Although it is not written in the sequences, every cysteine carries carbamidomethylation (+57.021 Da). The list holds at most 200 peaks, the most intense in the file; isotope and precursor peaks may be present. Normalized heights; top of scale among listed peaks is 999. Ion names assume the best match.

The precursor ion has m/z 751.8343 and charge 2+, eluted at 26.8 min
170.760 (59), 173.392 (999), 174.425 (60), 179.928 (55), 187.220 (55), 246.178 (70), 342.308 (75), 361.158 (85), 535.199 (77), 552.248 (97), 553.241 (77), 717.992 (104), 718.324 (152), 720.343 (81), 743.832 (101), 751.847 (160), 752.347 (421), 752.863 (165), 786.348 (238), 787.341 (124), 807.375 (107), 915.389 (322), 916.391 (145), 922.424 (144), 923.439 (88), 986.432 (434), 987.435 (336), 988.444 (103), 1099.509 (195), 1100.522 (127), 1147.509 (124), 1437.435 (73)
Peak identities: 552.248 (y4+), 786.348 (y6+ +YA), 915.389 (y7+ +E), 986.432 (y8+ +A), 1099.509 (y9+ +L), 922.424 (y8-CH4SO+), 361.158 (int. SCL), 916.391 (y7+ M+1), 987.435 (y8+ M+1), 988.444 (y8+ M+2)
Peptide matches: {"VGSCLAEYAM[Oxidation]TER": "90%"}
Modifications: oxidation on M10
Error: -0.0 ppm
Cleavages seen: 5 of 12
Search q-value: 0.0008
Protein match: Putative glycerophosphoryl diester phosphodiesterase 1 (glpQ1, A0A0D8FX08)
Protein's organism: Ferrimicrobium acidiphilum
Order not fixed by the main ion series: V1-C4, Y8-A9, M10-R13

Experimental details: Taxonomy: Ferrimicrobium acidiphilum DSM 19497. Recorded for this sample: run type: fraction series; strain: DSM 19497; material: cells; fraction: basic reverse phase fraction 07. Digestion enzyme: trypsin. Instrument = Orbitrap Fusion; fragmentation = HCD.